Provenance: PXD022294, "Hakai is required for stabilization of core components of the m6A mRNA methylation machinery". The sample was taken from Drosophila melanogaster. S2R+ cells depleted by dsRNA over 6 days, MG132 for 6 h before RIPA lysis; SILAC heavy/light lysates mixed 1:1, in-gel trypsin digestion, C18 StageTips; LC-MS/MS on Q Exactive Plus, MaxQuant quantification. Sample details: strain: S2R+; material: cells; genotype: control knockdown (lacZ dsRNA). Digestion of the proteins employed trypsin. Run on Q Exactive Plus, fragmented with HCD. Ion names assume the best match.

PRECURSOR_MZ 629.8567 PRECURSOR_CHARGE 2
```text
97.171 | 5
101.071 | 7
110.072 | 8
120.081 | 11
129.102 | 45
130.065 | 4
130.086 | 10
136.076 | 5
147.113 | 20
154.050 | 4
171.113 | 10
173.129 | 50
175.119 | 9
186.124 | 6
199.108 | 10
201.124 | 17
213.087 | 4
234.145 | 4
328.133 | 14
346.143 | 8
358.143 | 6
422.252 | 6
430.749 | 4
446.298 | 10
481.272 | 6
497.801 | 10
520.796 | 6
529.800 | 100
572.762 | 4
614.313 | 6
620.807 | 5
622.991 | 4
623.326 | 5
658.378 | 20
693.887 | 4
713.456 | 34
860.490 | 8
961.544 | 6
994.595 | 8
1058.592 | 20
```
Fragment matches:
- y10++, 529.800
- a2, 173.129
- y1-H2O, 129.102
- y7, 713.456
- y10, 1058.592
- y1, 147.113
- b2, 201.124
- PTM[Oxidation]-H2O internal, 328.133
- y10-CH4SO++, 497.801
- y4, 446.298
- PT internal, 199.108
- GL internal, 171.113
- y1-NH3, 130.086
- y10-CH4SO, 994.595
- PTM[Oxidation] internal, 346.143
- y8, 860.490
- y10-H2O++, 520.796
- y9, 961.544
- y9++, 481.272
- y8++, 430.749
Proposed peptides: {"TVPTM[Oxidation]PGLLSVK": "very strong"}
Formula: C56H99N13O17S
Error: -1.1 ppm
Explained intensity: 75%
Bonds covered: 6 of 11
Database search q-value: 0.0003
Organism: Drosophila melanogaster
Neutral mass: 1257.699 Da
Order taken from the database: T1-V2, P6-L8, L9-V11